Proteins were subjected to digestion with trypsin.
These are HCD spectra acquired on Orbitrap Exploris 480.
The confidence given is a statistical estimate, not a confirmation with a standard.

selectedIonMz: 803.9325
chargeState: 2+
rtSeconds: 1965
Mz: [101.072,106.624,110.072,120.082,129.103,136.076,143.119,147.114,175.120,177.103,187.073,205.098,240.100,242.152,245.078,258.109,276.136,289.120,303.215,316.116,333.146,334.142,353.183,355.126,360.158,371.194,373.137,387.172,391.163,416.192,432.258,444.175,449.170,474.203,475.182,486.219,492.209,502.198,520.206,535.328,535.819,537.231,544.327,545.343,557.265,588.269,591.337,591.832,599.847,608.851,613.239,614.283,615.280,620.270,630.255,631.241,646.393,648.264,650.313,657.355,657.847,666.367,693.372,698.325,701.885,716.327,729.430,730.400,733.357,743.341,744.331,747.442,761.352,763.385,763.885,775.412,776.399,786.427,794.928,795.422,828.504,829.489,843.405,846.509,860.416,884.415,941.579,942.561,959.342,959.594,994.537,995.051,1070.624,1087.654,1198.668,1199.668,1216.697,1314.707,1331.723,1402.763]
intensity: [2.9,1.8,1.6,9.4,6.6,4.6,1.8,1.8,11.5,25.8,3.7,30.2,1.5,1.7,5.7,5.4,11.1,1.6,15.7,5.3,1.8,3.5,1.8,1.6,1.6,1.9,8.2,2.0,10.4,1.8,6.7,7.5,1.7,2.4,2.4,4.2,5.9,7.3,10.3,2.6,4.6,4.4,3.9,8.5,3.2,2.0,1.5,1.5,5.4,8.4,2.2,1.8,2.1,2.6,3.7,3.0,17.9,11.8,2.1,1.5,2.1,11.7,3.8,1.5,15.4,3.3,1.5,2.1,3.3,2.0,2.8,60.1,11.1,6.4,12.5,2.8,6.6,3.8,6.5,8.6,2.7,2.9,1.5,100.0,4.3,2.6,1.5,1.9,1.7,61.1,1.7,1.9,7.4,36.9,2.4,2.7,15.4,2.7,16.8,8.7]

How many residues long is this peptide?
Length: 14 residues.

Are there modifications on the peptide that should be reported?
No, there is none to report.

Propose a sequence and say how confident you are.
GFADEQIVTTLEKR, 99%

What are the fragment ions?
101.072: Imm-Q, 120.082: Imm-F, 175.120: y_1, 177.103: a_2, 187.073: internal AD, 205.098: b_2, 240.100: internal EQ-18, 242.152: internal QI, 245.078: internal DE, 258.109: internal EQ, 276.136: b_3, 303.215: y_2, 316.116: internal ADE, 334.142: internal FAD, 353.183: internal EQI-18, 355.126: internal DEQ-18, 371.194: internal EQI, 373.137: internal DEQ, 391.163: b_4, 432.258: y_3, 444.175: internal ADEQ, 486.219: internal DEQI, 492.209: a_5, 502.198: b_5-18, 520.206: b_5, 535.328: y_9-18^2, 535.819: y_9-17^2, 544.327: y_9^2, 545.343: y_4, 599.847: y_10-18^2, 608.851: y_10^2, 620.270: a_6, 630.255: b_6-18, 631.241: b_6-17, 646.393: y_5, 648.264: b_6, 657.355: y_11-18^2, 657.847: y_11-17^2, 666.367: y_11^2, 693.372: y_12-17^2, 701.885: y_12^2, 729.430: y_6-18, 733.357: a_7, 743.341: b_7-18, 747.442: y_6, 761.352: b_7, 775.412: y_13^2, 794.928: precursor-18^2, 795.422: precursor-17^2, 828.504: y_7-18, 829.489: y_7-17, 846.509: y_7, 860.416: b_8, 941.579: y_8-18, 942.561: y_8-17, 959.594: y_8, 1070.624: y_9-17, 1087.654: y_9, 1199.668: y_10-17, 1216.697: y_10, 1314.707: y_11-17, 1331.723: y_11, 1402.763: y_12

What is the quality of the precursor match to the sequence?
The mass error is +8.8 ppm, as the calculated m/z is 803.9254.

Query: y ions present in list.
y1, y2, y3, y4, y5, y6, y7, y8, y9, y10, y11, y12 and y13.

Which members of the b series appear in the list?
b2, b3, b4, b5, b6, b7 and b8.